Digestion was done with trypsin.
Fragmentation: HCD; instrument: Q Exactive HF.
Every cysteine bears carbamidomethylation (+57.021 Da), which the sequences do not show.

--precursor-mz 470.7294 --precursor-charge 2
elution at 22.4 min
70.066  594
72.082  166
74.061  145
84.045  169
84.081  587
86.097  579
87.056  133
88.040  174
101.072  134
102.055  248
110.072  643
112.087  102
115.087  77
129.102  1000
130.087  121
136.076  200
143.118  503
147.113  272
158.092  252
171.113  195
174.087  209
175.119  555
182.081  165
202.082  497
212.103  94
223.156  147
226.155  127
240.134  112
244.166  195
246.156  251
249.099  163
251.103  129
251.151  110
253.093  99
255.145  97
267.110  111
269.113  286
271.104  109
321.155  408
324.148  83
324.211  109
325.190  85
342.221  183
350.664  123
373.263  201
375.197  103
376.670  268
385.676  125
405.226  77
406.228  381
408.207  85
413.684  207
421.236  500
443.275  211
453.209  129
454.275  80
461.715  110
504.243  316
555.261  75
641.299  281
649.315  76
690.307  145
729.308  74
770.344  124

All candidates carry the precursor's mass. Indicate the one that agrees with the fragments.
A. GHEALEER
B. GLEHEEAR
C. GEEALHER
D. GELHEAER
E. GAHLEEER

B. How many b and y ions match? 1 for A, 9 for B, 1 for C, 5 for D and 1 for E.

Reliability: 0.99
Fragment ions: 84.045 (immonium E-H2O), 86.097 (immonium L/I), 102.055 (immonium E), 110.072 (immonium H), 112.087 (immonium R-NH3), 143.118 (a_2), 158.092 (y_1-NH3), 171.113 (b_2), 175.119 (y_1), 246.156 (y_2), 321.155 (y_5 2+), 375.197 (y_3), 376.670 (y_6-H2O 2+), 385.676 (y_6 2+), 504.243 (y_4), 641.299 (y_5), 770.344 (y_6)